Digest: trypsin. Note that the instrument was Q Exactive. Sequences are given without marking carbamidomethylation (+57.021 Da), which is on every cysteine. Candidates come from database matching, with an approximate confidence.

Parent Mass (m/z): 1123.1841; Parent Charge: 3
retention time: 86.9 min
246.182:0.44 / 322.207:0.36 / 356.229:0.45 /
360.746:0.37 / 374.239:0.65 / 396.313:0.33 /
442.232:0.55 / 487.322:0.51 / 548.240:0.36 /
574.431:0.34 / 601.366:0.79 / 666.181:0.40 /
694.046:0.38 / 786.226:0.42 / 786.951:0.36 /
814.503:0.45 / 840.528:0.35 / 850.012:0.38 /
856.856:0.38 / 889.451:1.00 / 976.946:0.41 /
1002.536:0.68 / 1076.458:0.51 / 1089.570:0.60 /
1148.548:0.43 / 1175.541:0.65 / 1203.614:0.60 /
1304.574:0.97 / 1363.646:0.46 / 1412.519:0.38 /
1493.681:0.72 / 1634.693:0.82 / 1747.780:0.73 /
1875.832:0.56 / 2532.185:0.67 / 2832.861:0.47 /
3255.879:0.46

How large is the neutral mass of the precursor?
With 1.00728 as the proton mass, (m/z − 1.00728) × 3 = 3366.530 Da.

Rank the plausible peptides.
1. VTNEEMRDTVESQDLQECNSLCQNLQVK (90%)

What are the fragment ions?
y7+ = 889.451, b11+ = 1304.574, b14+ = 1634.693, y5+ = 601.366, b15+ = 1747.780, y8+ = 1002.536, b10+ = 1175.541, y3+ = 374.239, y9+ = 1089.570, y10+ = 1203.614, b16+ = 1875.832, b9+ = 1076.458, y4+ = 487.322, y11+ = 1363.646, y3-H2O+ = 356.229, y2+ = 246.182

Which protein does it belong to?
Transmembrane protein 214 (TMEM214, A0A671U0S2), residues 443 to 470.